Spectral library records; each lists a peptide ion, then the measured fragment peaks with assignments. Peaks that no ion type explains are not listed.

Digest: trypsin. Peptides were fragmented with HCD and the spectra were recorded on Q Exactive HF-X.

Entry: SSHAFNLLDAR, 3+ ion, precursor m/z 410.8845
110.073: 754 (immonium H);
120.082: 7852 (immonium F);
158.095: 856 (y1-NH3);
175.121: 4557 (y1);
237.641: 517 (y4++);
246.159: 10000 (y2);
312.134: 993 (b3);
361.187: 8792 (y3);
383.172: 1504 (b4);
474.274: 2486 (y4);
530.243: 1173 (b5);
587.354: 668 (y5);
616.292: 511 (a6);
627.263: 761 (b6-NH3);
644.287: 3082 (b6);
740.347: 557 (b7-NH3);
757.372: 1592 (b7)
Assignment confidence: high, 99%

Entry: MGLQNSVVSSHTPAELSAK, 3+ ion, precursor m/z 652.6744
101.073: 272 (immonium Q);
102.057: 334 (immonium E);
104.055: 732 (immonium M);
110.073: 225 (immonium H);
129.104: 570 (y1-H2O);
130.088: 369 (y1-NH3);
147.115: 924 (y1);
189.072: 781 (b2);
201.126: 10000 (y2-NH3);
302.155: 302 (b3);
411.230: 1322 (PAEL internal);
544.266: 252 (b5);
564.294: 224 (y11++);
613.831: 214 (y12++);
706.882: 287 (y14++);
715.408: 768 (y7);
755.391: 207 (y15-NH3++);
763.904: 613 (y15++);
816.456: 267 (y8);
819.420: 559 (y16-NH3++);
827.933: 308 (y16++);
912.990: 414 (y18++);
1127.587: 354 (y11)
Assignment confidence: high, 99%

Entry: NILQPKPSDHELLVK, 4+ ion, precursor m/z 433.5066
101.073: 649 (immonium Q);
110.073: 2046 (immonium H);
129.104: 10000 (y1-H2O);
130.088: 2327 (y1-NH3);
147.115: 4120 (y1);
200.142: 6865 (a2);
228.137: 951 (b2);
246.184: 1237 (y2);
369.734: 781 (y6++);
421.580: 1952 (y11+++);
472.354: 791 (y4);
501.962: 884 (y13+++);
519.291: 4900 (y9++);
601.401: 633 (y5);
631.866: 2876 (y11++);
687.387: 821 (y12-NH3++);
1037.576: 3246 (y9)
Assignment confidence: high, 99%

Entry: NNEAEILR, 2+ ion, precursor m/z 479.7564
102.057: 864 (immonium E);
158.094: 732 (y1-NH3);
175.121: 5708 (y1);
201.101: 527 (a2);
212.069: 3601 (b2-NH3);
216.100: 470 (NE-CO internal);
226.085: 479 (NE-H2O internal);
229.096: 4121 (b2);
244.097: 573 (NE internal);
271.179: 748 (y2-NH3);
288.207: 3047 (y2);
341.113: 2390 (b3-NH3);
358.140: 1402 (b3);
401.292: 4417 (y3);
422.739: 1553 (y7++);
471.247: 598 (prec-NH3++);
512.326: 1580 (y4-H2O);
530.336: 6547 (y4);
601.378: 10000 (y5);
712.407: 1235 (y6-H2O);
730.418: 5705 (y6);
844.465: 1055 (y7)
Assignment confidence: high, 99%

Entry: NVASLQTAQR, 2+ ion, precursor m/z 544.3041
158.094: 258 (y1-NH3);
159.078: 196 (AS internal);
175.121: 1248 (y1);
186.126: 10000 (a2);
214.121: 4548 (b2);
268.132: 498 (b3-NH3);
285.159: 1450 (b3);
303.182: 255 (y2);
354.181: 518 (b4-H2O);
355.166: 626 (b4-NH3);
372.193: 315 (b4);
374.220: 428 (y3);
428.741: 205 (y8-H2O++);
475.269: 1306 (y4);
535.787: 291 (prec-NH3++);
585.316: 221 (y5-H2O);
586.303: 311 (y5-NH3);
603.328: 1890 (y5);
716.415: 1358 (y6);
785.423: 939 (b8);
803.446: 4346 (y7);
856.479: 369 (y8-H2O);
857.463: 325 (y8-NH3);
874.485: 9947 (y8)
Assignment confidence: high, 99%

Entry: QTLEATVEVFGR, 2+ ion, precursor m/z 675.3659
101.072: 1082 (a1);
102.056: 954 (immonium E);
120.083: 625 (immonium F);
173.094: 358 (AT internal);
175.121: 978 (y1);
187.147: 564 (TL-CO internal);
201.126: 1062 (TV internal);
202.121: 1584 (a2);
212.106: 3462 (b2-H2O);
213.090: 723 (b2-NH3);
215.142: 741 (TL internal);
229.121: 2217 (VE internal);
230.116: 3408 (b2);
232.143: 1315 (y2);
243.137: 2461 (LE internal);
314.175: 696 (LEA internal);
325.191: 1754 (b3-H2O);
326.174: 1639 (b3-NH3);
343.201: 823 (b3);
362.187: 496 (y3-NH3);
379.213: 2246 (y3);
454.235: 1582 (b4-H2O);
455.220: 2225 (b4-NH3);
472.245: 394 (b4);
478.283: 2280 (y4);
525.274: 756 (b5-H2O);
526.260: 599 (b5-NH3);
607.327: 4568 (y5);
627.309: 544 (b6-NH3);
666.360: 10000 (prec-H2O++);
706.397: 3984 (y6);
807.445: 7134 (y7);
854.434: 346 (b8-H2O);
860.470: 632 (y8-H2O);
878.483: 8413 (y8);
989.512: 953 (y9-H2O);
1007.527: 6294 (y9);
1120.613: 5146 (y10);
1221.658: 844 (y11)
Assignment confidence: high, 99%